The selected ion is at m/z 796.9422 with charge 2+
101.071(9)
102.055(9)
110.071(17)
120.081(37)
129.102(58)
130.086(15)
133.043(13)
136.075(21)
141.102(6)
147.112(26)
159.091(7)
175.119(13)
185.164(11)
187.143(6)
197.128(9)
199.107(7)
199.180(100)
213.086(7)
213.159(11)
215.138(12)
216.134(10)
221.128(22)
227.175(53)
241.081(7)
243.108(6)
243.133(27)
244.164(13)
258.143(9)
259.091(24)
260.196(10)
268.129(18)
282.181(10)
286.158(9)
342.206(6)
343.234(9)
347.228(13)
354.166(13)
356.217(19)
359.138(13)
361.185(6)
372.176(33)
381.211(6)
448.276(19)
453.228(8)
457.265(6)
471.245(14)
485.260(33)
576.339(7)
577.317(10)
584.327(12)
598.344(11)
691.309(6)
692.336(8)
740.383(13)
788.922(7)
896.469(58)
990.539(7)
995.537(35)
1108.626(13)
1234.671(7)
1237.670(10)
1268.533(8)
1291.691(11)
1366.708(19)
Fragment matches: 102.055: Imm-E | 129.102: y1-18 | 130.086: y1-17 | 136.075: Imm-Y | 147.112: y1 | 185.164: internal LV-28 | 199.180: a2 | 213.159: internal LV | 215.138: internal IE-28 | 227.175: b2 | 241.081: internal EE-18 | 243.133: internal IE | 259.091: internal EE | 260.196: y2 | 347.228: y3 | 354.166: internal IEE-18 | 356.217: b3 | 372.176: internal IEE | 448.276: y4 | 457.265: a4 | 471.245: internal EELV | 485.260: b4 | 577.317: y5 | 598.344: b5 | 740.383: y6 | 896.469: y8 | 995.537: y9 | 1108.626: y10 | 1237.670: y11 | 1366.708: y12
Leading candidate: IIEELVVGYETSLK [almost certain, 99%]
Modified residues: none; Chemical formula: C73H121N15O24; Explained intensity: 67%; Cleavages seen: 11 of 13; From protein: N-alpha-acetyltransferase 15, NatA auxiliary subunit (NAA15, Q9BXJ9); Position in protein: 341-354; Organism: Homo sapiens; Precursor neutral mass: 1591.870 Da; Residues the ladder does not order: V7-G8

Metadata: The biological source of the sample is Homo sapiens. The sample: run type: fraction series; strain: HCCLM3; material: cells; health: hepatocellular carcinoma; method: Q Exactive, data-dependent LC-MS/MS. Peptides were fragmented with HCD.